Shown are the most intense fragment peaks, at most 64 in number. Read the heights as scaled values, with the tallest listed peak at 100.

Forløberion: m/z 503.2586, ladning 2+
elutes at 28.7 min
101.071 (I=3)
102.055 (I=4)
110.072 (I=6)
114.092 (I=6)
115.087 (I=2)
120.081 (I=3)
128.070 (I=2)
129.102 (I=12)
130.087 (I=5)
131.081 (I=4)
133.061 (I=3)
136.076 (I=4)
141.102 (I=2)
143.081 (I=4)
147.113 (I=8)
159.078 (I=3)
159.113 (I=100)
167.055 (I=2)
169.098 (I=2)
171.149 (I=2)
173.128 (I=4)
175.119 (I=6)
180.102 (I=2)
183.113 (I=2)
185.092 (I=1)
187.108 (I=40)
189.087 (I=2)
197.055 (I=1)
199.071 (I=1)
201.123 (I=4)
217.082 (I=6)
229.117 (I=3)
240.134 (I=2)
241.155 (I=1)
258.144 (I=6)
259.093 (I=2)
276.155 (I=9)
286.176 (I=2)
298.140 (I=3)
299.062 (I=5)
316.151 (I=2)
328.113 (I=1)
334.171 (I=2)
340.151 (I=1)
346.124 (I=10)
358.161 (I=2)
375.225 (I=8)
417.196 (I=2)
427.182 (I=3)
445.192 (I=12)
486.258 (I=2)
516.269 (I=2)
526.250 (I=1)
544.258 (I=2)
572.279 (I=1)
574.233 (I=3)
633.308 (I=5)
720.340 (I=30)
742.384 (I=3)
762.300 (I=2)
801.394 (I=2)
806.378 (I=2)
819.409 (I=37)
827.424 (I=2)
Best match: SVVSEEVEK (99%)
Mass error: +0.0 ppm; Bonds covered: 6 of 8; Protein: Ribosomal L1 domain-containing protein CG13096 (CG13096, Q9VLK2); Location: 283-291; Species: Drosophila melanogaster; Measured neutral mass: 1004.503 Da; Order not fixed by the main ion series: S1-V2
Peak identities:
102.06: imm. E
129.10: y1-H2O
130.09: y1-NH3
147.11: y1
159.11: a2
169.10: b2-H2O
187.11: b2
189.09: int. SE-CO
199.07: int. SE-H2O
201.12: int. EV-CO
217.08: int. SE
229.12: int. EV
258.14: y2-H2O
259.09: int. EE
276.16: y2
286.18: b3
298.14: int. VSE-H2O
316.15: int. VSE
328.11: int. SEE-H2O
340.15: int. EEV-H2O
346.12: int. SEE
358.16: int. EEV
375.23: y3
445.19: int. VSEE
486.26: y4-H2O
633.31: y5
720.34: y6
801.39: y7-H2O
819.41: y7

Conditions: Sampled organism(s): Drosophila melanogaster. Digest: trypsin. Acquisition: HCD on Q Exactive.